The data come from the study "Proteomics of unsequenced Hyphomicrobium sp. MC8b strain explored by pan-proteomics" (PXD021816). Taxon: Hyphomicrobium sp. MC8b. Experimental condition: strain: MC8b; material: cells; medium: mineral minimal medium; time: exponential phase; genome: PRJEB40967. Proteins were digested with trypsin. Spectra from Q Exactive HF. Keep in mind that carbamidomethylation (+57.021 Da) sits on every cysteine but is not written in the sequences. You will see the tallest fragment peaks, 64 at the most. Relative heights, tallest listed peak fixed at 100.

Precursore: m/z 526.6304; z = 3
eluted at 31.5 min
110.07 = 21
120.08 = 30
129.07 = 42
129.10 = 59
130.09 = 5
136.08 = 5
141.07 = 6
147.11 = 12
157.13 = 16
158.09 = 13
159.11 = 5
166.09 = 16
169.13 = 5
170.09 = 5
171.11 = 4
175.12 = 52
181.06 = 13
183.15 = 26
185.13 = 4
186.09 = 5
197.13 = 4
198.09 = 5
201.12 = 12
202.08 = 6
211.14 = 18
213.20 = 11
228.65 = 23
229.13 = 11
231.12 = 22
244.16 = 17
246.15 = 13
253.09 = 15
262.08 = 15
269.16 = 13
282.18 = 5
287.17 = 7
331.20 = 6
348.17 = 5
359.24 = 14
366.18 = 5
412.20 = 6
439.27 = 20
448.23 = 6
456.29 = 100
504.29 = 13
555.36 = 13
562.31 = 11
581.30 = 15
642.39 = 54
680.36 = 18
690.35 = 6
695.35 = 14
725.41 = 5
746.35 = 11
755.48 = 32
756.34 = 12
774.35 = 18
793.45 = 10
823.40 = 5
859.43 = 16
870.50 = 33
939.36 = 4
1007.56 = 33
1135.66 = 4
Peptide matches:
* GAGGSIKHDISVPIAR (99%)
Modifications: none | Calculated monoisotopic mass: 1576.8685 Da | Error: +0.5 ppm | Cleavages seen: 12 of 15 | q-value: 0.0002
Labelled peaks: 175.12 = y1 +R; 246.15 = y2 +A; 359.24 = y3 +I; 456.29 = y4 +P; 228.65 = y4^2; 555.36 = y5 +V; 642.39 = y6 +S; 755.48 = y7 +I; 870.50 = y8 +D; 1007.56 = y9 +H; 504.29 = y9^2; 1135.66 = y10 +K; 725.41 = y14^2; 129.07 = b2 +GA; 186.09 = b3 +G; 823.40 = b9; 412.20 = b9^2; 229.13 = y2-17; 439.27 = y4-17; 158.09 = a3; 157.13 = internal IA-28; 169.13 = internal VP-28; 183.15 = internal PI-28; 185.13 = internal IA; 197.13 = internal VP; 201.12 = internal SI; 202.08 = internal GGS; 211.14 = internal PI; 253.09 = internal HD; 282.18 = internal PIA; 366.18 = internal HDI; 110.07 = imm. H